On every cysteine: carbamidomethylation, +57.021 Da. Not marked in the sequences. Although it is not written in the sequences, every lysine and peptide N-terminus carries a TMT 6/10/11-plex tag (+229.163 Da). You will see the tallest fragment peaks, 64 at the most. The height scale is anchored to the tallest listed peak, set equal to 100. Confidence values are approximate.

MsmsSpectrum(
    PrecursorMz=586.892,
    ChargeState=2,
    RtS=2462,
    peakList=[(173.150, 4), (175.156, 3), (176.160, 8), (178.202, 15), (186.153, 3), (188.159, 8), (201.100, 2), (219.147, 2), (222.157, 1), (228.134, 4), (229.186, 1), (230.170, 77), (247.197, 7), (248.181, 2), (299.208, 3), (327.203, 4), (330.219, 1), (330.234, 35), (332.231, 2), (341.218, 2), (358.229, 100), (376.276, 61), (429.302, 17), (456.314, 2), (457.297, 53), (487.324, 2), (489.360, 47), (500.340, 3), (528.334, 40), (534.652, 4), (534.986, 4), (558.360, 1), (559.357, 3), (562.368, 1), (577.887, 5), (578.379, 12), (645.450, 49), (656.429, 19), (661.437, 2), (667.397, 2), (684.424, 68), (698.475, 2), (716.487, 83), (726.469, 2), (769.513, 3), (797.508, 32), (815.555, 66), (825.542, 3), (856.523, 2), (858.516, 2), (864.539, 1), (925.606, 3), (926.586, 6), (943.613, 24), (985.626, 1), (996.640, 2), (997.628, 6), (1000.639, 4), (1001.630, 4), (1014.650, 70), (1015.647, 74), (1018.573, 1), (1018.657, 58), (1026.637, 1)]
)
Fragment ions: y(1) +K = 376.276, y(2) +I = 489.360, y(4) +GV = 645.450, y(5) +A = 716.487, y(6) +V = 815.555, b(1) +Q = 358.229, b(2) +V = 457.297, b(3) +A = 528.334, b(5) +GV = 684.424, b(6) +I = 797.508, b(5)-NH3 = 667.397, a(1) = 330.234, a(2) = 429.302, a(3) = 500.340, a(5) = 656.429, a(6) = 769.513, precursor-H2O++ = 577.887, precursor-NH3++ = 578.379, int VAG = 228.134, int VAGV = 327.203, int AGVI = 341.218, cleaved tag = 230.170
Match: QVAGVIK (0.95)
Formula: C48[13C]8H99N11[15N]2O13; Monoisotopic mass: 1171.7694 Da; Share of listed intensity explained: 69%; Protein match: Microsomal triglyceride transfer protein large subunit (Mttp, O08601); Residues: 272-278; Precursor neutral mass: 1171.769 Da

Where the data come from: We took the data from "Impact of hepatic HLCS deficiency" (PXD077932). The sample was prepared from Mus musculus. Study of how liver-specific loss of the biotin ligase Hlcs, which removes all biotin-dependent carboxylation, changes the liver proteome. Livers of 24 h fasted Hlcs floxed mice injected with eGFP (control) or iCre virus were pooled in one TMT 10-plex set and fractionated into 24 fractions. Experimental condition: run type: fraction series; material: liver; genotype: Hlcs floxed; time: 24 h fasted; tmt mix: eGFP-injected control and iCre-injected Hlcs liver knockout; fraction: 9. The sample was digested using trypsin. Instrument: Orbitrap Fusion Lumos; fragmentation: HCD.